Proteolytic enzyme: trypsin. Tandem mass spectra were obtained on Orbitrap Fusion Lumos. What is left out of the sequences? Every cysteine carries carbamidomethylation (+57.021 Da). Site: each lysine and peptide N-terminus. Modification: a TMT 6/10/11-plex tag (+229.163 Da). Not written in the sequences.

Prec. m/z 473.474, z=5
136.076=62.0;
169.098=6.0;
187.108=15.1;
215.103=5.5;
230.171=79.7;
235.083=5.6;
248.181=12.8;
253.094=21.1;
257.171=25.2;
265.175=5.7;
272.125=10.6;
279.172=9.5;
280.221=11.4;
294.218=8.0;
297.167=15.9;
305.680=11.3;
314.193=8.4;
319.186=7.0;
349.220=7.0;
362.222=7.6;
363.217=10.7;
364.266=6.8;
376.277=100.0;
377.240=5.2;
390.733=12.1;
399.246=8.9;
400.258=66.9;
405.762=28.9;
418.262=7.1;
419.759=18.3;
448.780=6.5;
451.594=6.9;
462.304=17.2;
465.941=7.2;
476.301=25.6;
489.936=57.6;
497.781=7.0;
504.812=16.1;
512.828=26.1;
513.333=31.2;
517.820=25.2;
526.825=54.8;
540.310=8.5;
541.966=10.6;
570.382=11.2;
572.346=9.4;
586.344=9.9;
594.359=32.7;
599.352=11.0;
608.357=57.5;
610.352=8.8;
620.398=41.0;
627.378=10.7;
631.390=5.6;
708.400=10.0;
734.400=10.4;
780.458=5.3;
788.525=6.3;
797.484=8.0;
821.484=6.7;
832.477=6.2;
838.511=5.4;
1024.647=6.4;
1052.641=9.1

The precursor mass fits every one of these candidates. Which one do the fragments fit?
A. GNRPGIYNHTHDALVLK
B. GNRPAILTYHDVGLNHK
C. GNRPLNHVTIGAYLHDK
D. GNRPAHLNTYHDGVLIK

Answer: B

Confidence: 0.99
Identified fragments:
ion	m/z
imm(Y)	136.076
internal-PA	169.098
internal-DV-CO	187.108
internal-DV	215.103
whole tag	230.171
internal-HD	253.094
y2 2+	257.171
internal-DVG	272.125
b3 2+	279.172
y3-NH3 2+	305.680
y3 2+	314.193
b4-NH3 2+	319.186
y4-NH3 2+	362.222
b5 2+	363.217
y1	376.277
y5-NH3 2+	390.733
y5 2+	399.246
b6 2+	419.759
y6 2+	448.780
b10 3+	451.594
b7 2+	476.301
b11 3+	489.936
y7-NH3 2+	497.781
y2	513.333
b8-H2O 2+	517.820
b8 2+	526.825
b3-NH3	540.310
b13 3+	541.966
b9-H2O 2+	599.352
b9 2+	608.357
y3-NH3	610.352
y3	627.378
b5-NH3	708.400
b11 2+	734.400
y5-NH3	780.458
y5	797.484
b6-NH3	821.484
b6	838.511
a8	1024.647
b8	1052.641